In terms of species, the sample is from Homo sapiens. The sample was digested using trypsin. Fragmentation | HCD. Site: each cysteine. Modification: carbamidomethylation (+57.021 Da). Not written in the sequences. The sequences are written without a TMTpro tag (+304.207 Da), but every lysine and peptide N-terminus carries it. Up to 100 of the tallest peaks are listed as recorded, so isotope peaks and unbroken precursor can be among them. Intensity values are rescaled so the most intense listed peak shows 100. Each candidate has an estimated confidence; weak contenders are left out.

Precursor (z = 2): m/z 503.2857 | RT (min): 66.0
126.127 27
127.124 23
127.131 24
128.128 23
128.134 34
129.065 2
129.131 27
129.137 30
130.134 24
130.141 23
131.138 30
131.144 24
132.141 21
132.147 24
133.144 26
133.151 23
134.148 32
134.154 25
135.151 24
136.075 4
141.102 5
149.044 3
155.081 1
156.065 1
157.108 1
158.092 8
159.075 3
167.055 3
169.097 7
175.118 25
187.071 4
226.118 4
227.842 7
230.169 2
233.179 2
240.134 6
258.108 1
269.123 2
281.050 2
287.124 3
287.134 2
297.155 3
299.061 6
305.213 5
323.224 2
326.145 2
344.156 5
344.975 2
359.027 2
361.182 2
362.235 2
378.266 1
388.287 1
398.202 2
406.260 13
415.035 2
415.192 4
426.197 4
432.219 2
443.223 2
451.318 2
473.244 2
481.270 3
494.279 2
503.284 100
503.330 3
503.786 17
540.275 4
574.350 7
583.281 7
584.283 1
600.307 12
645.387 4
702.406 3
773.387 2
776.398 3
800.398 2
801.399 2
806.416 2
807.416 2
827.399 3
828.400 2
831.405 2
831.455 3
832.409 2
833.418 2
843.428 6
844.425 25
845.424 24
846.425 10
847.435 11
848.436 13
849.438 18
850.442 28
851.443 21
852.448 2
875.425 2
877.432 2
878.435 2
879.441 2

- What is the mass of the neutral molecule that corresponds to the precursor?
  The m/z less the proton mass (1.00728), all multiplied by 2, is 1004.557 Da.

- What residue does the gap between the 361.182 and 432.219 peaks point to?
  Observed 71.037, residue mass 71.037, matched to alanine (A).

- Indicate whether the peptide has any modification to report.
  None to report.

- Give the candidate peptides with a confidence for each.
  TPAAGER
How sure: very high, 99%

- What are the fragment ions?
  tag reporter	126.13
tag reporter	127.12
tag reporter	127.13
tag reporter	128.13
tag reporter	128.13
tag reporter	129.13
tag reporter	129.14
tag reporter	130.13
tag reporter	130.14
tag reporter	131.14
tag reporter	131.14
tag reporter	132.14
tag reporter	132.15
tag reporter	133.14
tag reporter	133.15
tag reporter	134.15
tag reporter	134.15
tag reporter	135.15
y1-H2O+	157.11
y1-NH3+	158.09
y1+	175.12
internal-PAA	240.13
internal-AGE	258.11
y2-NH3+	287.13
internal-PAAG	297.16
intact tag	305.21
y3-NH3+	344.16
y3+	361.18
a1+	378.27
b1+	406.26
y4-NH3+	415.19
internal-PAAGE	426.20
y4+	432.22
parent-H2O++	494.28
parent++	503.28
parent++ M+1	503.79
b3+	574.35
y6-NH3+	583.28
y6-NH3+ M+1	584.28
y6+	600.31
b4+	645.39
b5+	702.41
b6+	831.46